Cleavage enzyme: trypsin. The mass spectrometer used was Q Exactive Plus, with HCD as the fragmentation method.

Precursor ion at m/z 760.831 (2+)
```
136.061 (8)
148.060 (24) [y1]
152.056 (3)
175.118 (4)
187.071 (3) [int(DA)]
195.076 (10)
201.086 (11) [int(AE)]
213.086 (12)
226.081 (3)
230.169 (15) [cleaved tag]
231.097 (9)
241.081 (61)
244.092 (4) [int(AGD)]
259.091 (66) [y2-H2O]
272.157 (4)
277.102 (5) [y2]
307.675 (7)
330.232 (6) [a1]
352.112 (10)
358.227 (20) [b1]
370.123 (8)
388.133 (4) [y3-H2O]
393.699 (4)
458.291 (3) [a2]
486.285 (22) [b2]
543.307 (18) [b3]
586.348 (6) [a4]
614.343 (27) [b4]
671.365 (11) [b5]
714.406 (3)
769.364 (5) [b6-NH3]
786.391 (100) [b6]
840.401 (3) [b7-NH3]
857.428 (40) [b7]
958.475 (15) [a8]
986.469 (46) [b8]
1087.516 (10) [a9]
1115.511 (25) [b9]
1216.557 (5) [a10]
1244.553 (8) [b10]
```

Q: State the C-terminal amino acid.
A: E, that is, glutamate.

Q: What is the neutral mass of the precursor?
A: By the relation M = (m/z − 1.00728) × 2, M is 1519.647 Da.

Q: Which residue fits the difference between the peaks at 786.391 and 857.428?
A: The peaks are 71.037 apart, matching alanine (A) with residue mass 71.037.

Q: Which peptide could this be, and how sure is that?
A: [TMT6plex]-QQGAGDAEEEEE
Reliability: almost certain